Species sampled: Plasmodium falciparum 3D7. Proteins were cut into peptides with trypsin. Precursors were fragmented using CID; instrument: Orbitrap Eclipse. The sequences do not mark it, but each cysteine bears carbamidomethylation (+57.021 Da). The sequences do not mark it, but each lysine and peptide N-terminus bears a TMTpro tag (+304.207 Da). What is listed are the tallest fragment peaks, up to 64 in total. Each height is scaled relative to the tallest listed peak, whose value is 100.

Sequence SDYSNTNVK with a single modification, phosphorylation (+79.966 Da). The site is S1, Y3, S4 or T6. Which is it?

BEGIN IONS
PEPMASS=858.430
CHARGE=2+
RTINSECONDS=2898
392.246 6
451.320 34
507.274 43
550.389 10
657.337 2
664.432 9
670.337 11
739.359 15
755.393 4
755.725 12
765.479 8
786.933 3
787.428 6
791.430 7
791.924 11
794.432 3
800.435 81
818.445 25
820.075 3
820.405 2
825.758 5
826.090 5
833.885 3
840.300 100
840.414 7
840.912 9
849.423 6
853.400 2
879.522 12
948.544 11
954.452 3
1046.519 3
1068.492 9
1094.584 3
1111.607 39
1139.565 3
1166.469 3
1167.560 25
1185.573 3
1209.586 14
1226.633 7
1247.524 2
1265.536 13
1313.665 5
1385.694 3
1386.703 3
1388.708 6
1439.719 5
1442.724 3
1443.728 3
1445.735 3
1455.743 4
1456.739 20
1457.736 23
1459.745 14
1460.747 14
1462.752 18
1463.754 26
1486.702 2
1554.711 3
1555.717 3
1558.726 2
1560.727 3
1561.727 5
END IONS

The fragment evidence, b3 at 670.337 and y6 at 1046.519, agrees with S4 but not with Y3. A modification at S4 accounts for y4 at 765.479 and y5 at 879.522, whereas one at T6 does not. Looking at b2 at 507.274, b3 at 670.337 and y7 at 1209.586, the match is with S4, not with S1. Assigned site S4: SDYS(+79.97)NTNVK.

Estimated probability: 0.99
Fragment ions:
ion	m/z
b1	392.246
y1	451.320
b2	507.274
y2	550.389
y3	664.432
b3	670.337
b4-H3PO4	739.359
y4	765.479
p-H2O++	849.423
b5-H3PO4	853.400
y5	879.522
y6-H3PO4	948.544
b6-H3PO4	954.452
y6	1046.519
b7-H3PO4	1068.492
y7-H3PO4	1111.607
b7	1166.469
b8-H3PO4	1167.560
y7	1209.586
y8-H3PO4	1226.633
b8-H2O	1247.524
b8	1265.536